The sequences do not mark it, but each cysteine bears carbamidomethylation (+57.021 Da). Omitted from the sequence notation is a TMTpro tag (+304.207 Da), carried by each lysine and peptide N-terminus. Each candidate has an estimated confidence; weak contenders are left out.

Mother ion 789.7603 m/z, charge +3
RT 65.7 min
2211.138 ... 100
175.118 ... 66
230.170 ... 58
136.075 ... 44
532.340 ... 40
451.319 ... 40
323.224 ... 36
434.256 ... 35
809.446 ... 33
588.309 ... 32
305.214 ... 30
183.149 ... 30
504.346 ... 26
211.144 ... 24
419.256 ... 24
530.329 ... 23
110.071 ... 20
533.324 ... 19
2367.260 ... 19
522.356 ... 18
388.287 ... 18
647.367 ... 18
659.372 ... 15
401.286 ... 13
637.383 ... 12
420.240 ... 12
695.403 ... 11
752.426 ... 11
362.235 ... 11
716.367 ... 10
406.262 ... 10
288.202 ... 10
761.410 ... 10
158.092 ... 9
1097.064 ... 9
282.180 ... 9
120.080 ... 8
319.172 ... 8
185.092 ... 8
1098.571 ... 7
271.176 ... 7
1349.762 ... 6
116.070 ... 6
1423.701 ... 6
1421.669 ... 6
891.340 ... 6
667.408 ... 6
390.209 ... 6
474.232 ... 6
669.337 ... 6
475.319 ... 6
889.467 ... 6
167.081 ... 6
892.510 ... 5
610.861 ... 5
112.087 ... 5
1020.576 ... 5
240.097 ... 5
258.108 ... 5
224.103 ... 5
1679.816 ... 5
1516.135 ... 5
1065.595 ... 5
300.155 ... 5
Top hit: EVNNQEEKEEELLR (very strong, 99%)
Calculated monoisotopic mass: 2366.2575 Da
Bond coverage: 12 of 13
From protein: BRCA1-A complex subunit RAP80 (Uimc1, Q5U5Q9)
Order taken from the database: K8-E9
Explained peaks: immonium R-NH3 at 112.087, y1-NH3 at 158.092, y1 at 175.118, y2-NH3 at 271.176, y2 at 288.202, tag ion at 305.214, y3 at 401.286, a1 at 406.262, b1 at 434.256, y4 at 530.329, b2 at 533.324, y7^2 at 610.861, b3 at 647.367, y5 at 659.372, b4 at 761.410, b5 at 889.467, y8 at 1349.762, precursor at 2367.260

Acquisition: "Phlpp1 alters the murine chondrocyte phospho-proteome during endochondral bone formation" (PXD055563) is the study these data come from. The sample was obtained from Mus musculus. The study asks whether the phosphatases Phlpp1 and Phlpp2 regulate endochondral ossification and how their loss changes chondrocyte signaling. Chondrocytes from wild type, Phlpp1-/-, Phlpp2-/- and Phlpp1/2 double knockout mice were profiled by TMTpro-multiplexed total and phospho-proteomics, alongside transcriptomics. Sample conditions: material: chondrocytes; extract: total protein (unenriched); fraction: 10. Proteins were cut into peptides with trypsin. Acquired on Orbitrap Fusion Lumos.